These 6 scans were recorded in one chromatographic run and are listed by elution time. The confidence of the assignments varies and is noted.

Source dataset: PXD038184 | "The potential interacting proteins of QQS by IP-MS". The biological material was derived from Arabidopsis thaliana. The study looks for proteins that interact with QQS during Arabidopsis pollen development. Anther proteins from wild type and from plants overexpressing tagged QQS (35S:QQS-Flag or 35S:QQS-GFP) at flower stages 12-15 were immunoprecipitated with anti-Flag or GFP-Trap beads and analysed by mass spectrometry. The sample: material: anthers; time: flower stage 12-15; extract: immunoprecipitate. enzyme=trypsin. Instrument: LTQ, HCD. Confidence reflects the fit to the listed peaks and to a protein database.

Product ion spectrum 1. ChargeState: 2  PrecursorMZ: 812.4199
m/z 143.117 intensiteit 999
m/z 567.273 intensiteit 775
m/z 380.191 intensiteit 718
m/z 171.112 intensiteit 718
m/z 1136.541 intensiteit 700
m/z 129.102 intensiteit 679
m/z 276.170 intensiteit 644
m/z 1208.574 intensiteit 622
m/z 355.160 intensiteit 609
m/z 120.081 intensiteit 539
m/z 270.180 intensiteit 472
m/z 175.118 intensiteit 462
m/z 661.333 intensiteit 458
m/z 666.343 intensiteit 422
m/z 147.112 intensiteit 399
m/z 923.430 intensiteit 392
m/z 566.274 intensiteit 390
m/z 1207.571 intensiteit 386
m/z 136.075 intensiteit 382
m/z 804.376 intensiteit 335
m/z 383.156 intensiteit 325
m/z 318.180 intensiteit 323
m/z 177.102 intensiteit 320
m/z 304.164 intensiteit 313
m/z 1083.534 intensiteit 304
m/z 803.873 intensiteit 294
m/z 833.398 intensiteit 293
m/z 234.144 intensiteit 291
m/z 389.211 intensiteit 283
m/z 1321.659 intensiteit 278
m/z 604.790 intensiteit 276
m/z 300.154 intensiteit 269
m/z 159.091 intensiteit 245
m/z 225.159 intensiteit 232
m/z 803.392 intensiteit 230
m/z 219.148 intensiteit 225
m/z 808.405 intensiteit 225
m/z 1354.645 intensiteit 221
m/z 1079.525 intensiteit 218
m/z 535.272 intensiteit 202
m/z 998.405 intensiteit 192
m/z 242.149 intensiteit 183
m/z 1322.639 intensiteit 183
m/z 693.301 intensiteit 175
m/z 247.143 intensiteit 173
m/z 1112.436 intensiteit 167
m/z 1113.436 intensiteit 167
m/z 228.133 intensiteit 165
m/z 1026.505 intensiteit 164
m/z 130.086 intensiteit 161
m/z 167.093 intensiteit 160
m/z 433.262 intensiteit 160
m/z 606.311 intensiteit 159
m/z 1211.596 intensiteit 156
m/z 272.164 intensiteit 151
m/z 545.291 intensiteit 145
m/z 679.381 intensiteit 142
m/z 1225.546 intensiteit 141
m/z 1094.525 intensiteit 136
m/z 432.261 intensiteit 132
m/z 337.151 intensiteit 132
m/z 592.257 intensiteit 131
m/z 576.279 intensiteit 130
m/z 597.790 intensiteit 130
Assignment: VAVFAGGVDTTATE[+57.0215]TK
Assignment confidence: 0.40
Competing matches: none of these (0.60)
Assignments:
| m/z | ion |
|---|---|
| 147.11 | y1+ |
| 535.27 | y4+ |
| 606.31 | y5+ |
| 808.41 | y7+ |
| 923.43 | y8+ |
| 1079.53 | y10+ |
| 1136.54 | y11+ |
| 1207.57 | y12+ |
| 1354.65 | y13+ |
| 171.11 | b2+ |
| 270.18 | b3+ |
| 129.10 | y1-H2O+ |
| 130.09 | y1-NH3+ |
| 143.12 | a2+ |
| 318.18 | int. AVF |
| 120.08 | F immonium |

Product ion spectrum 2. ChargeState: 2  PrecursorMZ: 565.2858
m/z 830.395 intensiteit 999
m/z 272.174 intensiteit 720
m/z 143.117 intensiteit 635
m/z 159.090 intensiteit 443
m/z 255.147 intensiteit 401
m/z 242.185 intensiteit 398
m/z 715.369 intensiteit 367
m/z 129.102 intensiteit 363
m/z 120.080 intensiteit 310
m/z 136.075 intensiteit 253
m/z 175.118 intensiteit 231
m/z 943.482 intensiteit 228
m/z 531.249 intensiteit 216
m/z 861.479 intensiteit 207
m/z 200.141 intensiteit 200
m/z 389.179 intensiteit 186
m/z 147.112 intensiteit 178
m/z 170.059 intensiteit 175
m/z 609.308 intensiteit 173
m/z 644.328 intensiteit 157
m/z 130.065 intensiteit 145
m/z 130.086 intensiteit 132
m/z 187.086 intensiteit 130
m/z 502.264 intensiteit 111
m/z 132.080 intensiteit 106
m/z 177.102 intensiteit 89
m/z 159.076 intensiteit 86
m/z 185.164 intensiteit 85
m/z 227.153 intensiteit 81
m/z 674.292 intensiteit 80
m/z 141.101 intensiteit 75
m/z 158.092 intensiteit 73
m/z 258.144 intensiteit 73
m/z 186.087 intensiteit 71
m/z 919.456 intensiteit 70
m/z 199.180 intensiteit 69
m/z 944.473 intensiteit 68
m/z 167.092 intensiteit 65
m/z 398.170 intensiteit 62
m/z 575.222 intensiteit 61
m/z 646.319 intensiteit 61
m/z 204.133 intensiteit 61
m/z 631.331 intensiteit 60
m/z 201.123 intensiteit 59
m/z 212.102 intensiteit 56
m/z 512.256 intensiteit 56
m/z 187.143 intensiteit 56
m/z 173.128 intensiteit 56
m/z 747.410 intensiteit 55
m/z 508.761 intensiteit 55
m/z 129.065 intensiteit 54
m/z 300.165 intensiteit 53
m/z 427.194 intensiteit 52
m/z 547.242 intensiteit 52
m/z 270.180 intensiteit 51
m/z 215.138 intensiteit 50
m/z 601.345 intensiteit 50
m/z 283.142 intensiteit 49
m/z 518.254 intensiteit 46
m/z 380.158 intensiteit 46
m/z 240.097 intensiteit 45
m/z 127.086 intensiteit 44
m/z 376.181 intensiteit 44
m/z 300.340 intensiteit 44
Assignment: WIDALSD[+57.0215]PR
Assignment confidence: 0.75
Competing matches: none of these (0.25)
Assignments:
| m/z | ion |
|---|---|
| 175.12 | y1+ |
| 272.17 | y2+ |
| 531.25 | y4+ |
| 644.33 | y5+ |
| 715.37 | y6+ |
| 830.40 | y7+ |
| 943.48 | y8+ |
| 300.17 | b2+ |
| 158.09 | y1-NH3+ |
| 255.15 | y2-NH3+ |
| 427.19 | y3-NH3+ |
| 173.13 | int. LS-CO |
| 201.12 | int. LS |
| 159.09 | W immonium |

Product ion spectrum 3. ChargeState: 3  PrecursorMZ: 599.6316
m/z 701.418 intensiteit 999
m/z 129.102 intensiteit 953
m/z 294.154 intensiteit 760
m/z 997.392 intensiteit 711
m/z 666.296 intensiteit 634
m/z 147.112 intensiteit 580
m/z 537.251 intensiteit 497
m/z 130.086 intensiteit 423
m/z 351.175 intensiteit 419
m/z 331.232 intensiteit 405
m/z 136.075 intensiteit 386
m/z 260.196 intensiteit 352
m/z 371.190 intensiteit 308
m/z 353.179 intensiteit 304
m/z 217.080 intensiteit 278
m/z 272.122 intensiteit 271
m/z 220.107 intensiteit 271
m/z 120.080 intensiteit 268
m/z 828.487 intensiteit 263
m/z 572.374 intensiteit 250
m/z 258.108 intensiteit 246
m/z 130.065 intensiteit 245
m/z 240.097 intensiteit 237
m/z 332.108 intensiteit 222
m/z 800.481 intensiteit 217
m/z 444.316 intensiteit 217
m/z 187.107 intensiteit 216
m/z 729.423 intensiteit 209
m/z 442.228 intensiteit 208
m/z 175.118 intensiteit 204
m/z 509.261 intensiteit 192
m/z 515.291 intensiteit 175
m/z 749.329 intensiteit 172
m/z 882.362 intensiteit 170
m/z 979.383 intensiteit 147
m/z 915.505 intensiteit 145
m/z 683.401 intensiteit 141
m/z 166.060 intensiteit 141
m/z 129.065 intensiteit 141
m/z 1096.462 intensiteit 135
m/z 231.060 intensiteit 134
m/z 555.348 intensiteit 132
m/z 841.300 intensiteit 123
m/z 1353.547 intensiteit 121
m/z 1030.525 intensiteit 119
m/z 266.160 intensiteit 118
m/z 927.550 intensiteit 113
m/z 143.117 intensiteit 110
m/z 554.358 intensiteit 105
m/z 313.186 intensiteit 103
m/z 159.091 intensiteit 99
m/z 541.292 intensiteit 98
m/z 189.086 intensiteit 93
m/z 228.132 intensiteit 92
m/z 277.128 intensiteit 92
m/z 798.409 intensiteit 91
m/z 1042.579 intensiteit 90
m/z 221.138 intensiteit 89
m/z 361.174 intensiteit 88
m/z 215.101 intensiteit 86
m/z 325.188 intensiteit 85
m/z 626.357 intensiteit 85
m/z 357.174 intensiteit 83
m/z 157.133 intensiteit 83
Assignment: [+57.0215]-VHGWETDDVEQIAIK
Assignment confidence: 0.45
Competing matches: VH[+57.0215]GWETDDVEQIAIK (0.25); none of these (0.30)
Assignments (top candidate):
| m/z | ion |
|---|---|
| 147.11 | y1+ |
| 260.20 | y2+ |
| 331.23 | y3+ |
| 444.32 | y4+ |
| 572.37 | y5+ |
| 701.42 | y6+ |
| 800.48 | y7+ |
| 915.51 | y8+ |
| 1030.53 | y9+ |
| 294.15 | b2+ |
| 351.18 | b3+ |
| 537.25 | b4+ |
| 666.30 | b5+ |
| 882.36 | b7+ |
| 997.39 | b8+ |
| 1096.46 | b9+ |
| 1353.55 | b11+ |
| 130.09 | y1-NH3+ |
| 555.35 | y5-NH3+ |
| 683.40 | y6-H2O+ |
| 749.33 | b6-H2O+ |
| 979.38 | b8-H2O+ |
| 129.10 | a1+ |
| 266.16 | a2+ |
| 509.26 | a4+ |
| 187.11 | int. DV-CO |
| 189.09 | int. TD-CO |
| 215.10 | int. DV |
| 217.08 | int. TD |
| 231.06 | int. DD |
| 240.10 | int. EQ-H2O |
| 258.11 | int. EQ |
| 313.19 | int. QIA |
| 332.11 | int. TDD |
| 353.18 | int. EQI-H2O |
| 357.17 | int. VEQ |
| 371.19 | int. EQI |
| 442.23 | int. EQIA |
| 159.09 | W immonium |

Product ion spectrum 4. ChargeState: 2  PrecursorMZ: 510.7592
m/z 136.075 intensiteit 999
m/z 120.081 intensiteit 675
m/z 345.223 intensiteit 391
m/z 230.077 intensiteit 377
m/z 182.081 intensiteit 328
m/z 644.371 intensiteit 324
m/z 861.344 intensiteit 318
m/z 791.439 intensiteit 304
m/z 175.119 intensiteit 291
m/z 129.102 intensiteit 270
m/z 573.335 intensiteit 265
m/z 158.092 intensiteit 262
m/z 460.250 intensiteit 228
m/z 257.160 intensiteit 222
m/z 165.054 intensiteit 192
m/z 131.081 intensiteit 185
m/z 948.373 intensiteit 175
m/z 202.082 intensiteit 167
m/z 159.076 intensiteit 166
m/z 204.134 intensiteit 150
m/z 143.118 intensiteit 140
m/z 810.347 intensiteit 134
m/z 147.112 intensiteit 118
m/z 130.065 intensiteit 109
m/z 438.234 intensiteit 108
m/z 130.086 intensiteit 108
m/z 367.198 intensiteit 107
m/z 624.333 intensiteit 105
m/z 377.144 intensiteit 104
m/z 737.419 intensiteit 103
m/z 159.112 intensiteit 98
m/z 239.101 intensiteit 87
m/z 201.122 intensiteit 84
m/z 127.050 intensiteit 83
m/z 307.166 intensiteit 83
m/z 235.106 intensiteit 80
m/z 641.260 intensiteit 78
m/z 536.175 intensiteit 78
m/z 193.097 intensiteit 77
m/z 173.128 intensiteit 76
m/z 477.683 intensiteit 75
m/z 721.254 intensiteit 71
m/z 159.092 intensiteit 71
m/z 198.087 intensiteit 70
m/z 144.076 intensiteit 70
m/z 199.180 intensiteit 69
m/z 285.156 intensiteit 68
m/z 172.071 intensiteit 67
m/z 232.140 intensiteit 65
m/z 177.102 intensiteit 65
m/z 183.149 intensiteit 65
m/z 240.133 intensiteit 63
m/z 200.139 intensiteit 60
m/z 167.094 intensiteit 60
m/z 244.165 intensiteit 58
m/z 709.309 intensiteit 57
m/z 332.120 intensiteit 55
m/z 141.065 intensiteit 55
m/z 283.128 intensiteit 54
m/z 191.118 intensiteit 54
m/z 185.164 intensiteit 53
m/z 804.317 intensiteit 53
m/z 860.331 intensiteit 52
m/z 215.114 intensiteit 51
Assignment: [+57.0215]-GDFAIDIGR
Assignment confidence: 0.60
Competing matches: GD[+57.0215]FAIDIGR (0.10); none of these (0.30)
Assignments (top candidate):
| m/z | ion |
|---|---|
| 175.12 | y1+ |
| 232.14 | y2+ |
| 345.22 | y3+ |
| 460.25 | y4+ |
| 573.34 | y5+ |
| 644.37 | y6+ |
| 791.44 | y7+ |
| 230.08 | b2+ |
| 377.14 | b3+ |
| 158.09 | y1-NH3+ |
| 215.11 | y2-NH3+ |
| 202.08 | a2+ |
| 120.08 | F immonium |

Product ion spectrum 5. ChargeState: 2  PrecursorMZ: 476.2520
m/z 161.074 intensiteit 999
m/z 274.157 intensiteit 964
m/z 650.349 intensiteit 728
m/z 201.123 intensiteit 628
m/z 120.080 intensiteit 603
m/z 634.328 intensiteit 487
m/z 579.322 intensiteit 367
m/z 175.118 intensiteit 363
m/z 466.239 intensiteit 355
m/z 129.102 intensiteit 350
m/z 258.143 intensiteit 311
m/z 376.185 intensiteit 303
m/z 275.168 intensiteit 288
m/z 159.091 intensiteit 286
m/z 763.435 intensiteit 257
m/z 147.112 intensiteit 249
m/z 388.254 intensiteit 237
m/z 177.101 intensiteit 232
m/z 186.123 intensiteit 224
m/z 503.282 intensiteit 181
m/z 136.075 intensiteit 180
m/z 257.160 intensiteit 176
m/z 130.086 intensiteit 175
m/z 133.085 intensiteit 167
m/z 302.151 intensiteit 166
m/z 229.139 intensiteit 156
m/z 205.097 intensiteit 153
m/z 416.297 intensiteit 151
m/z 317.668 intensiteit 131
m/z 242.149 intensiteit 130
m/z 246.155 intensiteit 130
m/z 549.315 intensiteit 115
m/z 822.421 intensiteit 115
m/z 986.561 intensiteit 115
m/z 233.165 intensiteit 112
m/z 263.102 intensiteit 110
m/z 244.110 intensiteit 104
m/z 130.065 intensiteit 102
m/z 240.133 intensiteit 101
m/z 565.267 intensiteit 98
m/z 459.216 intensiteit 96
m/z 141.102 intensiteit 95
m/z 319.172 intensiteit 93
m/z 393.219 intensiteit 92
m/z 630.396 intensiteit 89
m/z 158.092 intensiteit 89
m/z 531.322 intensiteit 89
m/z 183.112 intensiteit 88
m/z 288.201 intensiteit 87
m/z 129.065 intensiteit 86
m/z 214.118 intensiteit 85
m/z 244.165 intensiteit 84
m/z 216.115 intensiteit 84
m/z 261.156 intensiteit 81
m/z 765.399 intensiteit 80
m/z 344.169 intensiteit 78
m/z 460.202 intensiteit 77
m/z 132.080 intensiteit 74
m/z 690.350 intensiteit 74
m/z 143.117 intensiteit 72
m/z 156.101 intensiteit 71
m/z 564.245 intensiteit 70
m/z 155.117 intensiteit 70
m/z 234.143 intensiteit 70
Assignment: [+57.0215]-MLFDIQK
Assignment confidence: 0.80
Competing matches: M[+57.0215]LFDIQK (0.10)
Assignments (top candidate):
| m/z | ion |
|---|---|
| 147.11 | y1+ |
| 275.17 | y2+ |
| 388.25 | y3+ |
| 503.28 | y4+ |
| 650.35 | y5+ |
| 763.44 | y6+ |
| 302.15 | b2+ |
| 564.25 | b4+ |
| 129.10 | y1-H2O+ |
| 130.09 | y1-NH3+ |
| 257.16 | y2-H2O+ |
| 258.14 | y2-NH3+ |
| 161.07 | a1+ |
| 274.16 | a2+ |
| 376.19 | int. LFD |
| 120.08 | F immonium |

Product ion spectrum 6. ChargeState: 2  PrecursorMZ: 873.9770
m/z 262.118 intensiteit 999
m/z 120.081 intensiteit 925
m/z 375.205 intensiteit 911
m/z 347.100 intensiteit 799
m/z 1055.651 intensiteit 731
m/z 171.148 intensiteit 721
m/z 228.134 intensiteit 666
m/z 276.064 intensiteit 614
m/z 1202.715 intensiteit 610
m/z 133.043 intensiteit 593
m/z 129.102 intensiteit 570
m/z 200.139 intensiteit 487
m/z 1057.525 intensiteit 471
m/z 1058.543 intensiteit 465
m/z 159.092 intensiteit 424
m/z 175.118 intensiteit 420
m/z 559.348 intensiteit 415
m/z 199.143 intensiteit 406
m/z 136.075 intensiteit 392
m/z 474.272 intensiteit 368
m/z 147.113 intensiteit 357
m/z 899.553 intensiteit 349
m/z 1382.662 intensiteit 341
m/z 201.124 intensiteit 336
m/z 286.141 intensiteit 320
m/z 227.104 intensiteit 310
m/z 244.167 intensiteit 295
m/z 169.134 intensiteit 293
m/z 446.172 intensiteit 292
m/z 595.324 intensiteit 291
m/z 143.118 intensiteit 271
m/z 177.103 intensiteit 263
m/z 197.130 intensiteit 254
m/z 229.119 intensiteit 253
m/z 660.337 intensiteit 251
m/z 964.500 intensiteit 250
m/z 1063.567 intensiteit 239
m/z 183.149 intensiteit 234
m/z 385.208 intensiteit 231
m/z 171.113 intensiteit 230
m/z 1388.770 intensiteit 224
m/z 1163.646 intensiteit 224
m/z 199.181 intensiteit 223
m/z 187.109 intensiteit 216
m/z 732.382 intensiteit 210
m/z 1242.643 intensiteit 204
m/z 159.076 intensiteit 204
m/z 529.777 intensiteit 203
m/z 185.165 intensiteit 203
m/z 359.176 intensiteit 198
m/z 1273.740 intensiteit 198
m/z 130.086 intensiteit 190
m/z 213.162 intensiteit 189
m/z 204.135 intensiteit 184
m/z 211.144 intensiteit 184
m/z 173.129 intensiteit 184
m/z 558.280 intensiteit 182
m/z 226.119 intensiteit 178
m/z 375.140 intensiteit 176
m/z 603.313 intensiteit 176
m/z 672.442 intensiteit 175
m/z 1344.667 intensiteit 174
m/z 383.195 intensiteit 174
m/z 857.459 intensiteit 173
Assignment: VVC[+57.0215]DAFGVNLIE[+57.0215]LLK
Assignment confidence: 0.70
Competing matches: none of these (0.30)
Assignments:
| m/z | ion |
|---|---|
| 147.11 | y1+ |
| 559.35 | y4+ |
| 672.44 | y5+ |
| 899.55 | y7+ |
| 1055.65 | y9+ |
| 1202.72 | y10+ |
| 1273.74 | y11+ |
| 1388.77 | y12+ |
| 199.14 | b2+ |
| 359.18 | b3+ |
| 129.10 | y1-H2O+ |
| 130.09 | y1-NH3+ |
| 1057.53 | b10-H2O+ |
| 171.15 | a2+ |
| 347.10 | int. C[+57.0215]DA |
| 375.21 | int. AFGV |
| 446.17 | int. VC[+57.0215]DA |
| 120.08 | F immonium |
| 133.04 | C(cam) immonium |